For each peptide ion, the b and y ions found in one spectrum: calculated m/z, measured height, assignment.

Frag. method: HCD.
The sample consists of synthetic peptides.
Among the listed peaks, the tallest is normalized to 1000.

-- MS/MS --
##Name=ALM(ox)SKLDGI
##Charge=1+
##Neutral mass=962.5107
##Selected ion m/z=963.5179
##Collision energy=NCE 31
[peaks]
185.128 ... 336 b2
332.164 ... 626 b3
419.196 ... 500 b4
545.329 ... 430 y5
547.291 ... 259 b5
632.361 ... 632 y6
660.375 ... 870 b6
775.402 ... 1000 b7
779.397 ... 306 y7
832.423 ... 313 b8

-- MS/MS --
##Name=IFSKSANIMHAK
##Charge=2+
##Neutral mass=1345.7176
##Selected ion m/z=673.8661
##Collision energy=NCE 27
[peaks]
147.113 ... 119 y1
218.150 ... 201 y2
261.160 ... 310 b2
355.209 ... 262 y3
486.249 ... 189 y4
500.274 ... 304 y9^2
543.790 ... 1000 y10^2
565.295 ... 157 b10^2
599.333 ... 108 y5
600.813 ... 317 b11^2
617.324 ... 713 y11^2
713.376 ... 131 y6
748.399 ... 88 b7
784.413 ... 210 y7
871.445 ... 985 y8
999.540 ... 123 y9
1086.572 ... 637 y10
1129.582 ... 138 b10

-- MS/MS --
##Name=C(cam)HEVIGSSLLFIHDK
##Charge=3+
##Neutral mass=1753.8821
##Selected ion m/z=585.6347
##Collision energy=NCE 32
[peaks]
147.113 ... 105 y1
262.140 ... 135 y2
298.097 ... 207 b2
330.179 ... 58 y5^2
348.660 ... 29 b6^2
386.721 ... 133 y6^2
392.176 ... 18 b7^2
399.199 ... 522 y3
427.139 ... 214 b3
443.263 ... 63 y7^2
486.779 ... 20 y8^2
492.234 ... 21 b9^2
512.283 ... 385 y4
526.208 ... 458 b4
530.295 ... 19 y9^2
639.292 ... 338 b5
659.351 ... 1000 y5
696.313 ... 197 b6
747.382 ... 128 b13^2
772.435 ... 823 y6
783.345 ... 104 b7
870.377 ... 265 b8
885.519 ... 136 y7
972.551 ... 87 y8
983.461 ... 145 b9
1059.583 ... 24 y9
1096.546 ... 75 b10
1116.605 ... 89 y10

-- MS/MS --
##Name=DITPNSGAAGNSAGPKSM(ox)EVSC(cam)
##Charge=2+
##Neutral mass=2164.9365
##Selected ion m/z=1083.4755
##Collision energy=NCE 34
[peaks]
179.048 ... 561 y1
229.118 ... 859 b2
266.081 ... 1000 y2
330.166 ... 288 b3
365.149 ... 139 y3
494.192 ... 61 y4
541.262 ... 20 b5
628.294 ... 66 b6
641.227 ... 12 y5
685.315 ... 26 b7
756.352 ... 122 b8
763.366 ... 33 b17^2
769.832 ... 16 y16^2
813.348 ... 22 y17^2
827.389 ... 90 b9
836.883 ... 13 b18^2
856.354 ... 39 y7
870.370 ... 18 y18^2
918.896 ... 290 y19^2
953.407 ... 175 y8
969.420 ... 37 y20^2
998.454 ... 26 b11
1010.428 ... 277 y9
1081.465 ... 93 y10
1168.497 ... 107 y11
1282.540 ... 28 y12
1339.562 ... 99 y13
1410.599 ... 47 y14
1481.636 ... 14 y15

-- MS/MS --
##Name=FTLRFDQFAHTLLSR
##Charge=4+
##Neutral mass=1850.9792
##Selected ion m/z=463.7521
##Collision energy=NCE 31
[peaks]
175.119 ... 46 y1
244.663 ... 3 y4^2
249.123 ... 78 b2
259.658 ... 8 b4^2
262.151 ... 38 y2
295.187 ... 5 y5^2
358.201 ... 10 y9^3
363.716 ... 186 y6^2
375.235 ... 124 y3
399.235 ... 49 y7^2
421.880 ... 6 b10^3
454.735 ... 22 b7^2
472.769 ... 44 y8^2
488.319 ... 180 y4
497.600 ... 46 y12^3
535.295 ... 604 y13^3
536.799 ... 48 y9^2
568.978 ... 1000 y14^3
589.367 ... 350 y5
594.312 ... 16 y10^2
667.846 ... 23 y11^2
682.841 ... 3 b11^2
726.426 ... 130 y6
745.897 ... 3 y12^2
780.404 ... 16 b6
797.463 ... 42 y7
908.462 ... 39 b7
944.531 ... 6 y8
1055.531 ... 4 b8
1126.568 ... 9 b9

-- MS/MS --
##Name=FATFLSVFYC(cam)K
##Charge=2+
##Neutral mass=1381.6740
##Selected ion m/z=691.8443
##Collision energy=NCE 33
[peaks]
147.113 ... 713 y1
219.113 ... 983 b2
307.143 ... 585 y2
320.160 ... 500 b3
470.207 ... 449 y3
617.275 ... 523 y4
716.344 ... 270 y5
803.376 ... 1000 y6
916.460 ... 770 y7
1063.528 ... 307 y8
1164.576 ... 386 y9

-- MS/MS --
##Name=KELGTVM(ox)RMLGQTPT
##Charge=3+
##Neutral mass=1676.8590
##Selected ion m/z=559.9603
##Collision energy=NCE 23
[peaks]
120.066 ... 54 y1
217.118 ... 676 y2
318.166 ... 69 y3
531.775 ... 12 b9^2
588.317 ... 44 b10^2
616.828 ... 26 b11^2
680.857 ... 229 b12^2
731.381 ... 1000 b13^2

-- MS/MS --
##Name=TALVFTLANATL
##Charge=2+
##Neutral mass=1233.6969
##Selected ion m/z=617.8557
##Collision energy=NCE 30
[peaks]
132.102 ... 385 y1
173.092 ... 647 b2
233.150 ... 658 y2
286.176 ... 1000 b3
385.245 ... 293 b4
418.230 ... 36 y4
489.267 ... 36 y5
532.313 ... 84 b5
602.351 ... 29 y6
633.361 ... 95 b6
703.398 ... 31 y7
746.445 ... 68 b7
817.482 ... 85 b8
931.525 ... 124 b9
1002.562 ... 174 b10

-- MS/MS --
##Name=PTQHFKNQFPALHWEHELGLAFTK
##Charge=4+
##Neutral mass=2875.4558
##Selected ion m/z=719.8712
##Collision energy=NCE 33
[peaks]
147.113 ... 451 y1
199.108 ... 263 b2
248.160 ... 369 y2
327.166 ... 109 b3
395.229 ... 251 y3
464.225 ... 154 b4
466.266 ... 148 y4
491.249 ... 226 b8^2
508.282 ... 195 y9^2
564.783 ... 233 b9^2
583.642 ... 299 y15^3
611.294 ... 254 b5
621.309 ... 86 b15^3
636.372 ... 227 y6
665.843 ... 132 y11^2
734.373 ... 369 y12^2
739.389 ... 107 b6
749.456 ... 177 y7
766.712 ... 122 b19^3
826.433 ... 210 y14^2
853.432 ... 121 b7
874.960 ... 1000 y15^2
893.459 ... 213 y22^3
948.494 ... 175 y16^2
1015.557 ... 259 y9
1128.558 ... 116 b9
1144.600 ... 145 y10